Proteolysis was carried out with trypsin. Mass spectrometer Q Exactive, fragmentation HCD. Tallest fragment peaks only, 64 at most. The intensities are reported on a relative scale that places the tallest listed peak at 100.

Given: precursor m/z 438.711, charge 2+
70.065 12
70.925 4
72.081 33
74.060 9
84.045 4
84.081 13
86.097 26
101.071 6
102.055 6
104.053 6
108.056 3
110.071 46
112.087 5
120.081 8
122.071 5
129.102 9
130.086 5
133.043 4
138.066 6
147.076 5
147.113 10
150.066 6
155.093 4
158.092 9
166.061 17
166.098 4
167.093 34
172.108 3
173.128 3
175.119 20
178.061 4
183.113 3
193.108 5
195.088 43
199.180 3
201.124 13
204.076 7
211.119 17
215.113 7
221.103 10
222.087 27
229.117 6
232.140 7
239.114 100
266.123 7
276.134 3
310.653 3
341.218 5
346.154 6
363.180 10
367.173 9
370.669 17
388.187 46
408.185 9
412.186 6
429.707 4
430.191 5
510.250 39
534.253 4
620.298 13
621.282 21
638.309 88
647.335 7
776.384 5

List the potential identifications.
1. THQFMGR (confidence 99%)

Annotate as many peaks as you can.
a1	74.060
Q-NH3 immonium	84.045
Q immonium	101.071
M immonium	104.053
H immonium	110.071
R-NH3 immonium	112.087
F immonium	120.081
y1-NH3	158.092
y1	175.119
a2	211.119
y2-NH3	215.113
b2-H2O	221.103
y2	232.140
b2	239.114
int(HQ)	266.123
int(QF)	276.134
y3-NH3	346.154
y3	363.180
b3	367.173
y6^2+	388.187
prec-H2O^2+	429.707
y4	510.250
y5-NH3	621.282
y5	638.309

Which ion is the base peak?
The m/z 239.114 peak is b2, meaning the first 2 residues (TH), charge 1+.

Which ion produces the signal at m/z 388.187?
The peak at m/z 388.187 is y6^2+: the last 6 residues (HQFMGR), charge 2+.